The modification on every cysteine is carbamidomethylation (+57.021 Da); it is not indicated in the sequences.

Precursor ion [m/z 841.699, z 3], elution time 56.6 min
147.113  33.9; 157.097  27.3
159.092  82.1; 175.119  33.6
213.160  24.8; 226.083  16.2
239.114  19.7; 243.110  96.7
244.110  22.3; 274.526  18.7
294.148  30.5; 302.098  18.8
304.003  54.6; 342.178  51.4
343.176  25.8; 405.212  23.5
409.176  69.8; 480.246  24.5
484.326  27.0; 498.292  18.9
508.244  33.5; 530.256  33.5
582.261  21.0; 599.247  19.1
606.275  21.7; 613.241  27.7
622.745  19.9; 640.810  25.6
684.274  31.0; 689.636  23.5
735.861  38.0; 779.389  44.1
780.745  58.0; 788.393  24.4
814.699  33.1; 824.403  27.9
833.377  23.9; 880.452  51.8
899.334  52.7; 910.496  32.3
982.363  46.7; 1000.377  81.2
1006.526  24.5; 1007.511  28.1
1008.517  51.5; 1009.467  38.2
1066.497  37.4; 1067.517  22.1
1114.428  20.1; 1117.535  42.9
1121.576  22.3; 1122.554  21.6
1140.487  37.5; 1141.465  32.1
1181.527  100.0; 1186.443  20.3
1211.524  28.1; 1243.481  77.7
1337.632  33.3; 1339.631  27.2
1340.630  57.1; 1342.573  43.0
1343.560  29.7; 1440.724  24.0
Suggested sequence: HTQENCETWGVN[Deamidated]GETGTLVDM[Oxidation]K
ID confidence: 99%
PTMs: deamidation on N12 and oxidation on M21
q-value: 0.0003
Source protein: T-complex protein 1 subunit gamma (CCT3, Q3T0K2)
Residues: 470-491
Precursor neutral mass: 2522.075 Da
Peak labels:
1181.527 → y11
159.092 → imm. W
1000.377 → b8
1243.481 → b10
409.176 → y3
899.334 → b7
880.452 → y8
982.363 → b8-H2O
779.389 → y7
1342.573 → b11
1117.535 → y11-CH4SO
1009.467 → y9
1066.497 → y10
147.113 → y1
508.244 → y4
1337.632 → y13
294.148 → y2
613.241 → b10-H2O^2
157.097 → internal GV
343.176 → internal WGV
640.810 → y12^2
213.160 → internal LV
244.110 → internal WG
582.261 → y11-H2O^2
1186.443 → b9
239.114 → b2
302.098 → internal N[Deamidated]GE

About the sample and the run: Material from Bos taurus was analysed. Conditions of this sample: material: testes parenchyma. For digestion, trypsin was used. The instrument in this experiment was Q Exactive; ions were fragmented by HCD.